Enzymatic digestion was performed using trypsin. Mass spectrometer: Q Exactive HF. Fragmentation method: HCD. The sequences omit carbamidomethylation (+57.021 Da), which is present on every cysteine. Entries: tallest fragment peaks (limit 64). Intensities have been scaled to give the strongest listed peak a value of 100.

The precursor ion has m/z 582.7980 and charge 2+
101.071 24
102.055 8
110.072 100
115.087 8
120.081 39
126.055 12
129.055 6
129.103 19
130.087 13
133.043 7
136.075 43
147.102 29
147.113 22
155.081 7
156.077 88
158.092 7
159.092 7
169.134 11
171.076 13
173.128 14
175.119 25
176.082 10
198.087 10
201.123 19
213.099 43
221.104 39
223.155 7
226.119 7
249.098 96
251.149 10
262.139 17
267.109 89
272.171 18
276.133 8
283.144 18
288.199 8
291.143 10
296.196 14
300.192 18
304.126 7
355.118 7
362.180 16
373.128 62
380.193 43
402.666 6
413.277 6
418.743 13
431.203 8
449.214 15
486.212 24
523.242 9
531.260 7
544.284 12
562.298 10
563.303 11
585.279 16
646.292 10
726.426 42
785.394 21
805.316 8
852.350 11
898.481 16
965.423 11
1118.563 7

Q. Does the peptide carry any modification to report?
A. Nope.

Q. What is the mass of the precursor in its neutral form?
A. Using (m/z − 1.00728) × 2, the mass is 1163.581 Da.

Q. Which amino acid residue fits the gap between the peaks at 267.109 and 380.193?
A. For a gap of 113.084, the match is leucine or isoleucine (L/I), with residue mass 113.084.

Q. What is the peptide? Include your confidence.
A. EHLSIVICGH, probability 99%

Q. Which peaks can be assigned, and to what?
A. 102.055 = a1+ | 110.072 = imm H | 133.043 = imm C(cam) | 156.077 = y1+ | 173.128 = LS-CO internal | 201.123 = LS internal | 213.099 = y2+ | 223.155 = HL-CO internal | 249.098 = b2-H2O+ | 251.149 = HL internal | 267.109 = b2+ | 300.192 = SIV internal | 355.118 = y3-H2O+ | 362.180 = b3-H2O+ | 373.128 = y3+ | 380.193 = b3+ | 413.277 = LSIV internal | 449.214 = b4-H2O+ | 486.212 = y4+ | 562.298 = b5-H2O+ | 585.279 = y5+ | 785.394 = y7+ | 898.481 = y8+

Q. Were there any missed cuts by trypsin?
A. There are none.

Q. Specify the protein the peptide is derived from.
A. Elongation factor Tu, chloroplastic (CHLRE_12g498600v5, A0A2K3D3E1), residues 45 to 54 (other genes whose proteins hold it: 1).